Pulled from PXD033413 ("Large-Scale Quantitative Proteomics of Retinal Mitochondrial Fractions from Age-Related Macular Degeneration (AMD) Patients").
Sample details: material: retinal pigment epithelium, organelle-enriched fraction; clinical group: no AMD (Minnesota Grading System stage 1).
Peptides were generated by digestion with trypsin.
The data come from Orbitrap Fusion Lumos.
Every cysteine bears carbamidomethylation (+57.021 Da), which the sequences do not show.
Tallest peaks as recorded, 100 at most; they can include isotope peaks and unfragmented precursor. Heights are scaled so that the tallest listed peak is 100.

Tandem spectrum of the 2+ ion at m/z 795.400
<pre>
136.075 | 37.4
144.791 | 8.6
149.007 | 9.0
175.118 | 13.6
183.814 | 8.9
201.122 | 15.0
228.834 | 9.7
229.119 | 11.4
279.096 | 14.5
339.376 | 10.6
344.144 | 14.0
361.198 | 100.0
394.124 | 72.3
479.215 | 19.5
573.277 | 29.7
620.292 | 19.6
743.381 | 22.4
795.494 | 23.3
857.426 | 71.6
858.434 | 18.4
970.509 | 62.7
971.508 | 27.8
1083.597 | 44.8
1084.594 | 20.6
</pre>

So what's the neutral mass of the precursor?
Neutral mass: 1588.785 Da; formula: (m/z − 1.00728) × 2.

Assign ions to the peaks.
Y immonium (136.08), y1 (175.12), int DI-CO (201.12), int DI (229.12), b2 (279.10), int DDI (344.14), y2 (361.20), b3 (394.12), y4 (573.28), b5 (620.29), y6 (743.38), y7 (857.43), y7 iso1 (858.43), y8 (970.51), y8 iso1 (971.51), y9 (1083.60), y9 iso1 (1084.59)

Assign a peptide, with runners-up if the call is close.
#1 YDDILINGLPDWR [99%]

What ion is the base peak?
Ion y2 is the peak at m/z 361.198: the last 2 residues (WR), charge 1+.